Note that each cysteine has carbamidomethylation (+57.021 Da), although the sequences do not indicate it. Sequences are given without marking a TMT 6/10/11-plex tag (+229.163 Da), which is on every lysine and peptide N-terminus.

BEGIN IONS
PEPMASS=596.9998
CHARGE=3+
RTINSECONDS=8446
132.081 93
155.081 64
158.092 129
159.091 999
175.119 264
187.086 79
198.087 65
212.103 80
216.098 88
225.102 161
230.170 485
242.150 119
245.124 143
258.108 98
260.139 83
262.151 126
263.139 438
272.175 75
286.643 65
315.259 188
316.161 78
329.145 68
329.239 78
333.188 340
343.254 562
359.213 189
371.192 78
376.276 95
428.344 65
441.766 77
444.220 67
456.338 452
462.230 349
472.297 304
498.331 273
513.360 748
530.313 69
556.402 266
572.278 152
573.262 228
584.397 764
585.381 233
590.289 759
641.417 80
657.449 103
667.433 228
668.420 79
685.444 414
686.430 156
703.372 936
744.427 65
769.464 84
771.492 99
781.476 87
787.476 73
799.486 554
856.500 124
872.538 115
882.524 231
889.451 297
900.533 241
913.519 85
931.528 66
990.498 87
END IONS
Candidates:
#1 LIGATNTWLQEASR (0.99)
Formula: C76[13C]4H130N21[15N]O24; Backbone bonds with an ion: 13 of 13; Measured neutral mass: 1787.978 Da; Stretches of unproven order: none
Assigned peaks: 159.091 immonium W | 703.372 y6 | 584.397 b4 | 590.289 y5 | 513.360 b3 | 343.254 b1 | 799.486 b6 | 230.170 intact tag | 456.338 b2 | 685.444 b5 | 462.230 y4 | 333.188 y3 | 889.451 y7 | 556.402 a4 | 175.119 y1 | 900.533 b7 | 882.524 b7-H2O | 667.433 b5-H2O | 573.262 y5-NH3 | 315.259 a1 | 572.278 y5-H2O | 245.124 y2-NH3 | 158.092 y1-NH3 | 262.151 y2 | 242.150 int(LQ) | 872.538 a7 | 657.449 a5 | 771.492 a6 | 258.108 int(QE) | 216.098 int(TN) | 781.476 b6-H2O | 990.498 y8 | 316.161 y3-NH3 | 371.192 int(LQE) | 329.145 int(QEA) | 444.220 y4-H2O | 286.643 y5-H2O++ | 428.344 a2 | 198.087 int(TN-H2O)

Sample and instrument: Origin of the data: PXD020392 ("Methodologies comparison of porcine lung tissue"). The sample derives from Sus scrofa domesticus. Conditions of this sample: material: lung tissue; tmt mix: control and hydrogen sulfide inhalation lung samples; fraction: fraction 4. Enzymatic digestion was performed using trypsin. For these measurements the instrument was Orbitrap Fusion Lumos and fragmentation was done by HCD.